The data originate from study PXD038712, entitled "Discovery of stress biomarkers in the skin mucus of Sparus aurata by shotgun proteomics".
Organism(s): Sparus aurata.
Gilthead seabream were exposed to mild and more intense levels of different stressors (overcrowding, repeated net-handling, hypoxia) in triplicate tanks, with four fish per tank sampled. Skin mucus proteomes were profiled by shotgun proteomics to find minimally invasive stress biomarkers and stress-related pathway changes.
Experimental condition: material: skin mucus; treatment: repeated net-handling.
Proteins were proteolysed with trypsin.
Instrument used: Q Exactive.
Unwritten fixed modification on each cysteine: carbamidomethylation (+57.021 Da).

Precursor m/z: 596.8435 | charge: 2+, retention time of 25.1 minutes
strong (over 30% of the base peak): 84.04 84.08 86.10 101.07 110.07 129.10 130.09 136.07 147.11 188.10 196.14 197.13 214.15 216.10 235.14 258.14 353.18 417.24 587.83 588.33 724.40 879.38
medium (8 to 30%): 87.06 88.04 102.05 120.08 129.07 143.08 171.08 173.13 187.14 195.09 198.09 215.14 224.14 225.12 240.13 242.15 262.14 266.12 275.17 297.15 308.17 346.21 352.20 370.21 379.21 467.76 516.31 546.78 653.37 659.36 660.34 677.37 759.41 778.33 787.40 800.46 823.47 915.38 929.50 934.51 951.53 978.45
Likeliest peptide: QIQVAHVAAQK (confident, 99%)
PTMs: none
Elemental formula: C52H89N17O15
Explained intensity: 65%
Bonds covered: 9 of 10
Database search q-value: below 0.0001
From protein: Plectin b (LOC115567390, A0A671WSJ2)
Protein positions: 1616-1626
Protein's organism: Sparus aurata
Observed mass: 1191.672 Da
Residues whose order the peaks leave open: Q1-I2
Peak labels: 84.04 -> immonium Q-NH3, 84.08 -> immonium K-NH3, 86.10 -> immonium L/I, 101.07 -> a1, 110.07 -> immonium H, 129.10 -> y1-H2O, 130.09 -> y1-NH3, 143.08 -> internal-AA, 147.11 -> y1, 214.15 -> a2, 224.14 -> b2-H2O, 225.12 -> b2-NH3, 242.15 -> b2, 258.14 -> y2-NH3, 275.17 -> y2, 308.17 -> internal-VAH, 346.21 -> y3, 352.20 -> b3-H2O, 353.18 -> b3-NH3, 370.21 -> b3, 379.21 -> internal-AHVA, 417.24 -> y4, 467.76 -> y9-NH3++, 516.31 -> y5, 587.83 -> prec-H2O++, 588.33 -> prec-NH3++, 653.37 -> y6, 659.36 -> b6-H2O, 660.34 -> b6-NH3, 677.37 -> b6, 724.40 -> y7, 759.41 -> b7-NH3, 823.47 -> y8, 934.51 -> y9-NH3, 951.53 -> y9